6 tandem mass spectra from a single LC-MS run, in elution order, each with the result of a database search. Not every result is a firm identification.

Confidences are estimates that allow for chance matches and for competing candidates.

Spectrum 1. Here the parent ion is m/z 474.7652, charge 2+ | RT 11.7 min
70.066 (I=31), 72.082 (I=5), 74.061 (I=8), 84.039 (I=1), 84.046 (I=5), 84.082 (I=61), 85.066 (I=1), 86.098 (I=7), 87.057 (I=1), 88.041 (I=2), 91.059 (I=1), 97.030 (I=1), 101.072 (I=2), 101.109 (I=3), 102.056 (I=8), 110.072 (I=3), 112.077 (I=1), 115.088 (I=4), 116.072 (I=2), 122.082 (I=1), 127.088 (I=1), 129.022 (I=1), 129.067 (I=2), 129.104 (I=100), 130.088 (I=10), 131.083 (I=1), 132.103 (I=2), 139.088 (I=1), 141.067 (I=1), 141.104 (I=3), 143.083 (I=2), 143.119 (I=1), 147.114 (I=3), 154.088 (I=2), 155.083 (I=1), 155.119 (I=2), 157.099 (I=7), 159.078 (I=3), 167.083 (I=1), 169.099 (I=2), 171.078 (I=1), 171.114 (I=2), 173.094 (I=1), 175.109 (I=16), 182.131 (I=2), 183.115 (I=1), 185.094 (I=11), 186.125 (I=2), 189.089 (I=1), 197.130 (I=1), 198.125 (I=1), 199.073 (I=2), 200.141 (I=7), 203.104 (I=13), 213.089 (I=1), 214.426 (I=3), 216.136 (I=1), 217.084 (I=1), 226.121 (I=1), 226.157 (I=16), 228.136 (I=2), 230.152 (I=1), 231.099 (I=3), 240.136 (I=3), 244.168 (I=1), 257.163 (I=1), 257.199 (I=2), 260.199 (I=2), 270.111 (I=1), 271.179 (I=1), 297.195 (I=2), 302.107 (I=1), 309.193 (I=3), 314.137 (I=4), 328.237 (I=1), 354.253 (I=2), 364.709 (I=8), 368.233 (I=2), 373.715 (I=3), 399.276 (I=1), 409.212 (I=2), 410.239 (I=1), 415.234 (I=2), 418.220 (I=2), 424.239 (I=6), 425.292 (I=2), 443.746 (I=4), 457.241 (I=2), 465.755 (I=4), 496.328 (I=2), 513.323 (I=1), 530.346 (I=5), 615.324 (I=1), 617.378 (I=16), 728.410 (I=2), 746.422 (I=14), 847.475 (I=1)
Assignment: TTESGGRKL 0.99
Mods: none; Formula: C38H69N13O15
Identified fragments:
a1	74.061
imm(E-H2O)	84.046
imm(K-NH3)	84.082
imm(L/I)	86.098
imm(K)	101.109
imm(E)	102.056
y1	132.103
a2	175.109
b2-H2O	185.094
b2	203.104
y5-NH3++	257.163
y2	260.199
y6++	309.193
b3-H2O	314.137
y7-H2O++	364.709
y7++	373.715
y3-NH3	399.276
b8++	409.212
y8-H2O++	415.234
y8++	424.239
precursor-H2O++	465.755
y5-NH3	513.323
y5	530.346
y6	617.378
y7-H2O	728.410
y7	746.422
y8	847.475

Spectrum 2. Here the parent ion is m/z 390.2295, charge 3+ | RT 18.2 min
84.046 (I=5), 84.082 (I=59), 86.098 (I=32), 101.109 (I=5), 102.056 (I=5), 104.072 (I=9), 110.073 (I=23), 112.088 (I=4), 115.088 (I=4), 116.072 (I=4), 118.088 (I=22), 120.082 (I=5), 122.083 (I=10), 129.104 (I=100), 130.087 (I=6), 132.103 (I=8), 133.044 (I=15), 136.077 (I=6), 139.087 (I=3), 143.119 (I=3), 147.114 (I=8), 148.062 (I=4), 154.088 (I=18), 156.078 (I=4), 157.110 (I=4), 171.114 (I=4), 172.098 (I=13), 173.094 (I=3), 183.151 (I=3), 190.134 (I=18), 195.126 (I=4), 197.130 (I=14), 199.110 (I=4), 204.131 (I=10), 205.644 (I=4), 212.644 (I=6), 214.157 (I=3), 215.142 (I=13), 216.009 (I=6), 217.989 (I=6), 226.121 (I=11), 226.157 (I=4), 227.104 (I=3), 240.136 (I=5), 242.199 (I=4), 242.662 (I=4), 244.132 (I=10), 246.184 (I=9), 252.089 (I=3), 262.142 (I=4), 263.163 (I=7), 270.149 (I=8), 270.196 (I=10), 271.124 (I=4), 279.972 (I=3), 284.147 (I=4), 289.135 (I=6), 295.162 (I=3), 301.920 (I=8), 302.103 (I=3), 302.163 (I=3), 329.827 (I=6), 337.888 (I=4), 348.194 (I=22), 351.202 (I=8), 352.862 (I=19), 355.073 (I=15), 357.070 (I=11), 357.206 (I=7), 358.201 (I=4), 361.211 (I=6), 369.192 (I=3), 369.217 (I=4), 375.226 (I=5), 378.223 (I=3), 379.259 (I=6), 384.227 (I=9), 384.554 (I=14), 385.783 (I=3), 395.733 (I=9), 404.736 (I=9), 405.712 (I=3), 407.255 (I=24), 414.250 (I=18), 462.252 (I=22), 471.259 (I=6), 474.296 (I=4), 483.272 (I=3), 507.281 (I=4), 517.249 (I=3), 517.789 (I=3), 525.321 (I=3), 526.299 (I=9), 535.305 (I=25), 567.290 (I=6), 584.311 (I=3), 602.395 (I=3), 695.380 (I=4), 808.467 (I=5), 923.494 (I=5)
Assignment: GRLHCKIDKV 0.90
Identified fragments:
imm(K-NH3)	84.082
imm(L/I)	86.098
imm(K)	101.109
imm(H)	110.073
imm(R-NH3)	112.088
y1	118.088
y2	246.184
b5++	284.147
b6++	348.194
y3	361.211
precursor-H2O+++	384.227
precursor-NH3+++	384.554
b7-H2O++	395.733
b7++	404.736
RLH internal	407.255
b8++	462.252
y4	474.296
b9-NH3++	517.789
b9++	526.299
b5	567.290
y5	602.395
b6	695.380
b7	808.467
b8	923.494

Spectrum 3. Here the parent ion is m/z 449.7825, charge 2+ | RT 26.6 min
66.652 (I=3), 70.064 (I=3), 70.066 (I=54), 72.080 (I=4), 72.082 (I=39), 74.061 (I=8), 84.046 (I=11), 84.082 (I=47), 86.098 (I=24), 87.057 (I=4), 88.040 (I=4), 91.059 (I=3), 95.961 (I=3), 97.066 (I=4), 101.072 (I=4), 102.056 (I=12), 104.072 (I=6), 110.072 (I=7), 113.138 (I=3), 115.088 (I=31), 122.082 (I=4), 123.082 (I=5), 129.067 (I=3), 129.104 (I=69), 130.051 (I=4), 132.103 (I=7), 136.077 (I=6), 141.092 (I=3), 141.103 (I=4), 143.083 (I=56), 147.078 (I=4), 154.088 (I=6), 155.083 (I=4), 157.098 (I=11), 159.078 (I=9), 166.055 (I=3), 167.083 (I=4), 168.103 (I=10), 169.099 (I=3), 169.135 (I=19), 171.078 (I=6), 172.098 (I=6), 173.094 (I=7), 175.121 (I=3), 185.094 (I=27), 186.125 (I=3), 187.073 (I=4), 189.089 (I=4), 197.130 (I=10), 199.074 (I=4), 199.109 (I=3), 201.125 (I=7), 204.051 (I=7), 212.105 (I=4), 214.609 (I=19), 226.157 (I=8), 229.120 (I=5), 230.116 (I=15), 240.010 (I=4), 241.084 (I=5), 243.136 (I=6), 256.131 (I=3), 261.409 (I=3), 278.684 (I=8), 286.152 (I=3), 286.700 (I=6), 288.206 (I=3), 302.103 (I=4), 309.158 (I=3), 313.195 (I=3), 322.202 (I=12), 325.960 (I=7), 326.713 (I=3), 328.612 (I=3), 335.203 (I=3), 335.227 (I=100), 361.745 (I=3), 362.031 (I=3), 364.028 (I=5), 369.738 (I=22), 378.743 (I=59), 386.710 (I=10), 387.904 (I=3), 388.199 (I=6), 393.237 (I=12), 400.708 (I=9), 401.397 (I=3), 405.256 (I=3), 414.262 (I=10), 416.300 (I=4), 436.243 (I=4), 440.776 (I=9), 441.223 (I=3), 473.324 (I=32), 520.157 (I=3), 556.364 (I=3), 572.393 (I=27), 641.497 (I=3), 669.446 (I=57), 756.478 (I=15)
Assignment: AASPVGKRL 0.99
Mods: none; Formula: C39H71N13O11
Identified fragments:
imm(P)	70.064
imm(V)	72.080
imm(K-NH3)	84.082
imm(L/I)	86.098
a2	115.088
VG-CO internal	129.104
y1	132.103
b2	143.083
VG internal	157.098
AS internal	159.078
SP-H2O internal	167.083
PV-CO internal	169.135
SP internal	185.094
GK internal	186.125
PV internal	197.130
b3-H2O	212.105
b3	230.116
ASP internal	256.131
y5++	286.700
y2	288.206
b4-H2O	309.158
y6-NH3++	326.713
y6++	335.227
y7-H2O++	369.738
y7++	378.743
y8-H2O++	405.256
y8++	414.262
y3	416.300
precursor-H2O++	440.776
y4	473.324
y5	572.393
y6	669.446
y7	756.478

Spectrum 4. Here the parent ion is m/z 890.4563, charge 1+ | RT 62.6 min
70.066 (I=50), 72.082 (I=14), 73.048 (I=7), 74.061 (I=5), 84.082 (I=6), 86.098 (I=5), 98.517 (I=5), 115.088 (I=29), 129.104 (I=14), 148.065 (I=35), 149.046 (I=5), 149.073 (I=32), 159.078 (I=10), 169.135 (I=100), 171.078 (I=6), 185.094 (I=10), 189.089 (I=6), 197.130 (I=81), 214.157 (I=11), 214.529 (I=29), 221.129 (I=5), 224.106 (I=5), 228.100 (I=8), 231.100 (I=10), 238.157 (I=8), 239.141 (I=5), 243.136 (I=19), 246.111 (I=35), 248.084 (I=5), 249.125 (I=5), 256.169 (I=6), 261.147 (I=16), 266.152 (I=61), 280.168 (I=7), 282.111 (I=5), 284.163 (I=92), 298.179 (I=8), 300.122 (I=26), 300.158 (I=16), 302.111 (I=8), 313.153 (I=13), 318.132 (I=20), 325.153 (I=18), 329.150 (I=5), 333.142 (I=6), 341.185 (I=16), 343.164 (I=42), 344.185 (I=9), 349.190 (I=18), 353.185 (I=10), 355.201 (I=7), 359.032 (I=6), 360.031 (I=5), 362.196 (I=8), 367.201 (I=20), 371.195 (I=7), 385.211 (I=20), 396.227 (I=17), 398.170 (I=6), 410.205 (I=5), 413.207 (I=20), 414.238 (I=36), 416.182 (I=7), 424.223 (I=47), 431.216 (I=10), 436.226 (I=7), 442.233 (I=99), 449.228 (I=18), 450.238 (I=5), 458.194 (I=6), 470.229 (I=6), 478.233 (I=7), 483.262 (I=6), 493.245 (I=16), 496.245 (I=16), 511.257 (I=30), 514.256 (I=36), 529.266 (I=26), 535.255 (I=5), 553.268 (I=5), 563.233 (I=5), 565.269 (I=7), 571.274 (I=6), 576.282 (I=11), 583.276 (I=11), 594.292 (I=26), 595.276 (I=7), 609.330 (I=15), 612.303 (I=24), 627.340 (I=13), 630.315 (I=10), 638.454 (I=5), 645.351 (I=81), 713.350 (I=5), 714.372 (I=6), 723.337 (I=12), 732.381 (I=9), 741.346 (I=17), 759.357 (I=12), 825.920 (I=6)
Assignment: TGSPVSTEL 0.99
Mods: none; Formula: C37H63N9O16
Identified fragments:
imm(P)	70.066
imm(V)	72.082
a1	74.061
imm(L/I)	86.098
b2	159.078
y2-H2O	243.136
b3	246.111
y2	261.147
SPV-H2O internal	266.152
SPV internal	284.163
STE-H2O internal	300.122
STE internal	318.132
b4-H2O	325.153
GSPV internal	341.185
b4	343.164
y3-H2O	344.185
y3	362.196
SPVS internal	371.195
PVST internal	385.211
a5	414.238
b5-H2O	424.223
y4-H2O	431.216
b5	442.233
y4	449.228
y4 iso1	450.238
b6-H2O	511.257
PVSTE internal	514.256
b6	529.266
b7-H2O	612.303
y6-H2O	627.340
b7	630.315
y6	645.351
y7-H2O	714.372
y7	732.381
b8-H2O	741.346
b8	759.357

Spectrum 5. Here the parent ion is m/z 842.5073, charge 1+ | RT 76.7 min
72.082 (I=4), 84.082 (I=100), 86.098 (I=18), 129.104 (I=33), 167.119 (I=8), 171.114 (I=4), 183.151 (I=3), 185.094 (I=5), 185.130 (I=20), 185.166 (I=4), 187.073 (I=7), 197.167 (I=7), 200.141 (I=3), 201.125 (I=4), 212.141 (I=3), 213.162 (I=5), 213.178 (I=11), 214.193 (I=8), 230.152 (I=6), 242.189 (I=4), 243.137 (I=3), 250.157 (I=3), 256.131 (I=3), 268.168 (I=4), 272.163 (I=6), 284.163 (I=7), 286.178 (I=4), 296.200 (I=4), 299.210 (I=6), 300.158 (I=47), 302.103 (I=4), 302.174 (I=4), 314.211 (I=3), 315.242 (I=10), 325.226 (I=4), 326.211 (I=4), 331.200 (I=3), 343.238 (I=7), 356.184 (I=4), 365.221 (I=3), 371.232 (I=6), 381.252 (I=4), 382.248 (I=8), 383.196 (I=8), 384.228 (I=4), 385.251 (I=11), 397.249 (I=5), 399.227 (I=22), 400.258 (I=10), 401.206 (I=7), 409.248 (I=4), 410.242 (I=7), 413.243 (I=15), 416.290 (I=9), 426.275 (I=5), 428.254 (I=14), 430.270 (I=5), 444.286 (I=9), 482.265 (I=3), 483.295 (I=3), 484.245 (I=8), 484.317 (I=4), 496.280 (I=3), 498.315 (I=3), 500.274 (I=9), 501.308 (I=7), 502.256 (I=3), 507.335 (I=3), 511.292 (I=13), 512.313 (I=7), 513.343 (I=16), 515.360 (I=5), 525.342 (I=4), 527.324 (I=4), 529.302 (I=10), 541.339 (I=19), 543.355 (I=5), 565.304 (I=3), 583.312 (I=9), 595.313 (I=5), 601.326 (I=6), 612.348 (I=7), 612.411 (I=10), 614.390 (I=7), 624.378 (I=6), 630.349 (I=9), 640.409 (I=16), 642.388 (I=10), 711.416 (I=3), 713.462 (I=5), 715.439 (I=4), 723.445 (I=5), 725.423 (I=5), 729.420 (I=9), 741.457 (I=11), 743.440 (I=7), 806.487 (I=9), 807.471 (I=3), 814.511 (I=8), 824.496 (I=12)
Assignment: IVTGGISPV 0.98
Mods: none; Formula: C38H67N9O12
Identified fragments:
imm(V)	72.082
imm(L/I)	86.098
a2	185.166
b2	213.162
y3-H2O	284.163
y3	302.174
b3	314.211
a4	343.238
b4	371.232
y4-H2O	397.249
a5	400.258
b5-H2O	410.242
b5	428.254
y6-H2O	511.292
a6	513.343
y6	529.302
b6	541.339
y7	630.349
y8-H2O	711.416
b8	725.423
y8	729.420
precursor-H2O	824.496

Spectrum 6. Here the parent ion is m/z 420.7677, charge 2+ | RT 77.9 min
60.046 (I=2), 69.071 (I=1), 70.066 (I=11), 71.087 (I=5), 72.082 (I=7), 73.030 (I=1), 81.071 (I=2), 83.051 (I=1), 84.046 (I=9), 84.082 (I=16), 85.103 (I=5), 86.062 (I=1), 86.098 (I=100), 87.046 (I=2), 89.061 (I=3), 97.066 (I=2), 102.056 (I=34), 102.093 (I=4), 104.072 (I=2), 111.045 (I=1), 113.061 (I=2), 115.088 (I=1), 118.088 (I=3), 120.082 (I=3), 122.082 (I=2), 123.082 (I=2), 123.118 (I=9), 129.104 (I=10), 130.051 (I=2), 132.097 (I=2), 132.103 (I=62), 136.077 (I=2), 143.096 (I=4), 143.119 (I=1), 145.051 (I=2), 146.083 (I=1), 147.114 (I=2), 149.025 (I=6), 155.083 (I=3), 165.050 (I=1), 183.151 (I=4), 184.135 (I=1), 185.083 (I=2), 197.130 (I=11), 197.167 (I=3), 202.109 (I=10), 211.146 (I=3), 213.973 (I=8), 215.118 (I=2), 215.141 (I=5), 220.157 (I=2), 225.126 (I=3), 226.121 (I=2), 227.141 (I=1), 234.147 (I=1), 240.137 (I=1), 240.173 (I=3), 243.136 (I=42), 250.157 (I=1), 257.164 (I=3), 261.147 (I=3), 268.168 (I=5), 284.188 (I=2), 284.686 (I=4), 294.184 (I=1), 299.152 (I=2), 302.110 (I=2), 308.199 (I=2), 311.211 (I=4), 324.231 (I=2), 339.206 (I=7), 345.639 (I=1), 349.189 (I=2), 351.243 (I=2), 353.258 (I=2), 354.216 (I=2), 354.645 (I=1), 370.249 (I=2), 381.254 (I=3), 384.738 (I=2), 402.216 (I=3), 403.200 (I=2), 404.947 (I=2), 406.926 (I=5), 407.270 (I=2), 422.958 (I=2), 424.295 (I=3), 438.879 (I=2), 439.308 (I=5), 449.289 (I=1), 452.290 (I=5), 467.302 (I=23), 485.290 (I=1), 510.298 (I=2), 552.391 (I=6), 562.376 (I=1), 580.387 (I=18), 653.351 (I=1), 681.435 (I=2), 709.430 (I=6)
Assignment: KAGPILEL 0.80
Identified fragments:
imm(P)	70.066
imm(E-H2O)	84.046
imm(K-NH3)	84.082
imm(L/I)	86.098
imm(E)	102.056
y1	132.103
GP internal	155.083
PI-CO internal	183.151
PI internal	211.146
AGP internal	226.121
b3-NH3	240.137
y2-H2O	243.136
b3	257.164
y2	261.147
GPI internal	268.168
PIL internal	324.231
AGPI internal	339.206
b4	354.216
GPIL internal	381.254
a5	439.308
b5-H2O	449.289
b5	467.302
a6	552.391
b6-H2O	562.376
b6	580.387
a7	681.435
b7	709.430

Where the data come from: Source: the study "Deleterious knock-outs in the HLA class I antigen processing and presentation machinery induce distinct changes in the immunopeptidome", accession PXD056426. Source organism: Homo sapiens. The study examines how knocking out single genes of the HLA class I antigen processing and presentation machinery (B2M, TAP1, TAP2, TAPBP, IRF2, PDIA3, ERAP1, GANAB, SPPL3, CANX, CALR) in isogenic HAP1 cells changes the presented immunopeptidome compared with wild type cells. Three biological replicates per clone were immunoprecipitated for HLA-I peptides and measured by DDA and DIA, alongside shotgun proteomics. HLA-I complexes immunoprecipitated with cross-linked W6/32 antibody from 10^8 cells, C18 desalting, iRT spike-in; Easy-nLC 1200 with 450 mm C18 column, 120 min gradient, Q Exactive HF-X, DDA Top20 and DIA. Recorded for this sample: strain: HAP1; material: cultured cells; extract: HLA class I immunopeptides (W6/32 immunoprecipitation). Undigested sample; no protease applied. The spectra were recorded with HCD fragmentation.